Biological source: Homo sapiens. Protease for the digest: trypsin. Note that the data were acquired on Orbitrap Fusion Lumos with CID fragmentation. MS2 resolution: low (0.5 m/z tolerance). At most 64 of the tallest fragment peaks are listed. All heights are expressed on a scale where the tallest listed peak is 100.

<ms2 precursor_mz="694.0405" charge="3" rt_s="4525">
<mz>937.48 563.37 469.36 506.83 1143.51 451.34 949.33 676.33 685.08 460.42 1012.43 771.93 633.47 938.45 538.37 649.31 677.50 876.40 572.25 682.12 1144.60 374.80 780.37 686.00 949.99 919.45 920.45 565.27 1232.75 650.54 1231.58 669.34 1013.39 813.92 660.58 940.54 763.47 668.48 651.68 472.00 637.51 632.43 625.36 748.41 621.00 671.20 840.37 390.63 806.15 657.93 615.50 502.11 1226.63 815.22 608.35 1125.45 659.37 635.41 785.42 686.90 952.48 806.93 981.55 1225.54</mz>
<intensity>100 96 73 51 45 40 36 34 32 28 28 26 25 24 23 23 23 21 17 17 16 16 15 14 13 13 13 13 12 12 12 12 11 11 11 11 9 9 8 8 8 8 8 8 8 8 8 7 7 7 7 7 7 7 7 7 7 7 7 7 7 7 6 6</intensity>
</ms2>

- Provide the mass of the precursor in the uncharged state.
  2079.100 Da, found by subtracting 1.00728 from the m/z and multiplying the difference by 3.

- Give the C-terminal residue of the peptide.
  Lysine, i.e. K.

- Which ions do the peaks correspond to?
  451.34 is y1+ | 460.42 is y6-H2O++ | 469.36 is y6++ | 506.83 is b6-H2O++ | 538.37 is y2+ | 563.37 is b7-H2O++ | 572.25 is b7++ | 608.35 is y3-NH3+ | 621.00 is b8++ | 625.36 is y3+ | 771.93 is b11++ | 780.37 is b4+ | 840.37 is y5+ | 919.45 is y6-H2O+ | 937.48 is y6+ | 938.45 is y6+ M+1 | 1012.43 is b6-H2O+ | 1013.39 is b6-H2O+ M+1 | 1125.45 is b7-H2O+ | 1143.51 is b7+ | 1144.60 is b7+ M+1

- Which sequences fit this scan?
    (tmtpro)-NC(mmts)LVYSIPTNSSK(tmtpro) - high, 99%

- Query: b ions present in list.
  b4, b7, b8 and b11.